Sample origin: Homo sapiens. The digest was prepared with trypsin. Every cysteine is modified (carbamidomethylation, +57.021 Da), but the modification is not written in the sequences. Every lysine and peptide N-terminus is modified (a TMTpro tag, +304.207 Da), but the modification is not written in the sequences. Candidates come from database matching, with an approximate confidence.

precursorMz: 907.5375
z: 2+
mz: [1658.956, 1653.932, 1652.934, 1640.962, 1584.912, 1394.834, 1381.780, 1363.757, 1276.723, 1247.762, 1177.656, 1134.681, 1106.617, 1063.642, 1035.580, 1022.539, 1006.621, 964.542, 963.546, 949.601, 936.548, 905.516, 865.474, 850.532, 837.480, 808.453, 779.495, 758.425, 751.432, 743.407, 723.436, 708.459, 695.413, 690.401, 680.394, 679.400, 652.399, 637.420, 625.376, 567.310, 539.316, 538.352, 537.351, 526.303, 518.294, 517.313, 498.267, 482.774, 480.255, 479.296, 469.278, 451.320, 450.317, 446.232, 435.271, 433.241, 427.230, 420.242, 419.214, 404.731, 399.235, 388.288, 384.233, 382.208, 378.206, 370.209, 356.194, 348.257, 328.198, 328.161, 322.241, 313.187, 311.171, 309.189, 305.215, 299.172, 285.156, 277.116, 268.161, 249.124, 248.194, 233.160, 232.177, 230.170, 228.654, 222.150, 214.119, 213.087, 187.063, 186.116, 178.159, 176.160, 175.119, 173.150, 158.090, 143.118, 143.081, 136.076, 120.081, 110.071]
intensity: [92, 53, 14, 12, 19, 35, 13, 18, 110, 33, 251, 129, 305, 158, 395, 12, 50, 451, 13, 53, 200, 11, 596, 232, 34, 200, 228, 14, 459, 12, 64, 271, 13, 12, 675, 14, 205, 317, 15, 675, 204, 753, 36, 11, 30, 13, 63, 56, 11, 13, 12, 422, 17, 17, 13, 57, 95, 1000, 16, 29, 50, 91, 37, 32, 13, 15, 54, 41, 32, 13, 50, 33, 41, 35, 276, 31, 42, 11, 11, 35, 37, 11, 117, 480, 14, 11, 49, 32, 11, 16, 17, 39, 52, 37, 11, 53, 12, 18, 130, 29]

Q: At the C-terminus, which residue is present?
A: K, that is, lysine.

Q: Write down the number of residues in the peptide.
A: Its length is 13 residues.

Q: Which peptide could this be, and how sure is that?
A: DFLAGGVAAAVSK
Probability correct: 99%
Alternative assignments: n/a

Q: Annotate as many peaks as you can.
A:
- b1, 420.242
- y2, 538.352
- b3, 680.394
- b2, 567.310
- b6, 865.474
- b4, 751.432
- b7, 964.542
- y1, 451.320
- b8, 1035.580
- y3, 637.420
- b9, 1106.617
- tag ion, 305.215
- y4, 708.459
- b10, 1177.656
- y6, 850.532
- y5, 779.495
- a3, 652.399
- a2, 539.316
- b5, 808.453
- a7, 936.548
- y9, 1063.642
- imm F, 120.081
- y10, 1134.681
- b11, 1276.723
- a4, 723.436
- y7, 949.601
- y8, 1006.621
- int. GGV, 214.119
- int. AGGV, 285.156
- y12, 1394.834
- a6, 837.480
- y11, 1247.762
- int. VAAA, 313.187
- int. LAGG, 299.172
- b12, 1363.757
- int. AA, 143.081